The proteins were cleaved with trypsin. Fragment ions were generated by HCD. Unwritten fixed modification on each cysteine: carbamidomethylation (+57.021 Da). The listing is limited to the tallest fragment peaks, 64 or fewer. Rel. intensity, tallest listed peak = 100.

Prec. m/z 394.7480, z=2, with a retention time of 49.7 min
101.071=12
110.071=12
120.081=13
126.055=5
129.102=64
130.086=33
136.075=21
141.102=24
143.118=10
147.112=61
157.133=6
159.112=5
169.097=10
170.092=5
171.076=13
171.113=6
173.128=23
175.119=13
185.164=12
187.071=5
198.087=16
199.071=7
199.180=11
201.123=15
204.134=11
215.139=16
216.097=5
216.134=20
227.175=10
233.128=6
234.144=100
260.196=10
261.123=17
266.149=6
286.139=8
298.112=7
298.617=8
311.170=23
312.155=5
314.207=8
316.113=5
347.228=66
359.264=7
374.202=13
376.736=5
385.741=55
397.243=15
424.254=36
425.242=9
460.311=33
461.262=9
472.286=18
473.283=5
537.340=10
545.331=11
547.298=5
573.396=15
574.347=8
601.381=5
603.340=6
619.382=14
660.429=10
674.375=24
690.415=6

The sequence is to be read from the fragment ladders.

Precursor (2+) at m/z 394.7480: neutral mass 787.481 Da.

y series (read from the C-terminus; start 19.018, water plus a proton):
y1 147.112: +128.094 = K
y2 234.144: +87.032 = S
y3 347.228: +113.084 = L/I
y4 460.311: +113.083 = L/I
y5 573.396: +113.085 = L/I
y6 660.429: +87.033 = S
From the last y ion to the whole peptide (MH+): 128.06 = Q

matched_peptide = QSLIISK; calculated_mass = 787.480 Da. These steps cannot tell L from I.

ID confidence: secure, 99%
Peak labels:
101.07 a(1)
129.10 y(1)-18
130.09 y(1)-17
147.11 y(1)
173.13 int(SL-28)
198.09 b(2)-18
199.07 b(2)-17
199.18 int(LI-28)
201.12 int(SL)
216.10 b(2)
216.13 y(2)-18
227.18 int(LI)
234.14 y(2)
311.17 b(3)-18
312.16 b(3)-17
314.21 int(SLI)
347.23 y(3)
385.74 prec-18^2
424.25 b(4)-18
425.24 b(4)-17
460.31 y(4)
537.34 b(5)-18
573.40 y(5)
660.43 y(6)